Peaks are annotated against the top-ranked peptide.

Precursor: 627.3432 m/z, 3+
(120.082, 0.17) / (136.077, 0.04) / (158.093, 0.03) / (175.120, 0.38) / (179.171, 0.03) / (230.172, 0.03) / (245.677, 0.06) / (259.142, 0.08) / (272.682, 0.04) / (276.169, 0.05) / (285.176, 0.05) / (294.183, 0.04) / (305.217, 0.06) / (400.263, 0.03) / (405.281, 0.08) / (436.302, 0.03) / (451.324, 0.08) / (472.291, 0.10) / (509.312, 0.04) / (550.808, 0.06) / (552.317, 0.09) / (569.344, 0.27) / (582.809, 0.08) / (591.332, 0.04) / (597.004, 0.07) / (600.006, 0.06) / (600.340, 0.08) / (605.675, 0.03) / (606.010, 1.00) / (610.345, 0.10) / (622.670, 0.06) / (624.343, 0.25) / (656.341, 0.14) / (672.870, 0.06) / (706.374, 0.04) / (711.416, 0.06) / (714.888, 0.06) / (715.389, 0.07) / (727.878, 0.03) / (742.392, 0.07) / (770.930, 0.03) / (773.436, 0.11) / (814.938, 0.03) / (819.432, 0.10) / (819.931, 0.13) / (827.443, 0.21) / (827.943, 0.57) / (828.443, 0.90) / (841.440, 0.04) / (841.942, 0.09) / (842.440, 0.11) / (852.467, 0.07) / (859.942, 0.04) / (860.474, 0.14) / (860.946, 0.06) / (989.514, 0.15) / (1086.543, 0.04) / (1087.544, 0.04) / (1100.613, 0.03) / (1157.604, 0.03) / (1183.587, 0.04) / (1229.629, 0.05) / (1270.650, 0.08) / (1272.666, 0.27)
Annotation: y1 175.120 | y2 276.169 | y4 472.291 | y5 569.344 | y5^2 285.176 | y7 773.436 | y8 860.474 | y9 989.514 | y12 1272.666 | y13^2 714.888 | b8^2 582.809 | b9^2 656.341 | y1-NH3 158.093 | y2-NH3 259.142 | y5-NH3 552.317 | y11-H2O 1157.604 | y13-NH3^2 706.374 | b2-NH3 591.332 | b8-CH4SO 1100.613 | precursor-CH4SO^3 606.010 | int PPV 294.183 | immonium F 120.082 | whole tag 305.217 | y13^2 isotope 715.389
What it could be:
1. (tmtpro)-M(ox)RPSVESGFPPVTR - 0.99
Molecular formula: C76[13C]7H135N21[15N]2O24S; Mass error: +7.0 ppm; Intensity explained: 46%; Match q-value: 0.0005; Protein: SH3 and multiple ankyrin repeat domains protein 2 (Shank2, Q80Z38); Position in protein: 878-891; Species: Mus musculus; Precursor neutral mass: 1879.008 Da; Residues whose order the peaks leave open: P3-V5, P11-V12

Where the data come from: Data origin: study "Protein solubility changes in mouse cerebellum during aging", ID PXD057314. Sampled organism(s): Mus musculus. Peptides were generated by digestion with trypsin. Fragment spectra were generated by HCD and measured on Orbitrap Exploris 480.